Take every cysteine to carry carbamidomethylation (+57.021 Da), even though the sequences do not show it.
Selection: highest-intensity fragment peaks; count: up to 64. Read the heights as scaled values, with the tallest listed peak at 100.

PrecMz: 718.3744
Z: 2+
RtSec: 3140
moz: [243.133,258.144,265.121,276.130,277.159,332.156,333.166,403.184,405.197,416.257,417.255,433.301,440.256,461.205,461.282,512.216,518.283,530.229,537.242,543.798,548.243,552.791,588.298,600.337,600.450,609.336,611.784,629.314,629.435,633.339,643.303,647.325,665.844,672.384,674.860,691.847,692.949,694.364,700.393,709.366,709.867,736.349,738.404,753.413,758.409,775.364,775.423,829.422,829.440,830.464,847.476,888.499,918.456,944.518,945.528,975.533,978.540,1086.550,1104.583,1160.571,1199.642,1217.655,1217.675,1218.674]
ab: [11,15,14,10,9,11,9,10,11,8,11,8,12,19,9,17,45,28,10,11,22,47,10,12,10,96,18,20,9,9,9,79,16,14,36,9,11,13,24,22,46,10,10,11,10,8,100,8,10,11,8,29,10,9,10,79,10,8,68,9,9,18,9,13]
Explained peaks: 243.133 internal LE | 258.144 y2-H2O | 405.197 y3 | 461.205 b4 | 518.283 y4 | 530.229 b5-H2O | 543.798 y9-H2O(2+) | 548.243 b5 | 552.791 y9(2+) | 600.337 y10-H2O(2+) | 609.336 y10(2+) | 629.314 y5-H2O | 643.303 b6-H2O | 647.325 y5 | 665.844 y11-H2O(2+) | 674.860 y11(2+) | 709.366 precursor-H2O(2+) | 709.867 precursor-NH3(2+) | 775.423 y6 | 888.499 y7 | 918.456 b8 | 975.533 y8 | 1086.550 y9-H2O | 1104.583 y9 | 1160.571 b10 | 1199.642 y10-H2O | 1217.655 y10
Hits:
- SMLESIKELEEK | near certain
Modified residues: none; Molecular formula: C61H106N14O23S; Monoisotopic mass: 1434.7276 Da; Bonds covered: 10 of 11; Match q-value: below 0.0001; Precursor neutral mass: 1434.734 Da

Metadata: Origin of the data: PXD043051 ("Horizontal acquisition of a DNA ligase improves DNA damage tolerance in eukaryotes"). This one is from Adineta vaga. Sample conditions: material: whole animal soluble protein extract. Proteolysis was carried out with trypsin. Run on timsTOF Pro.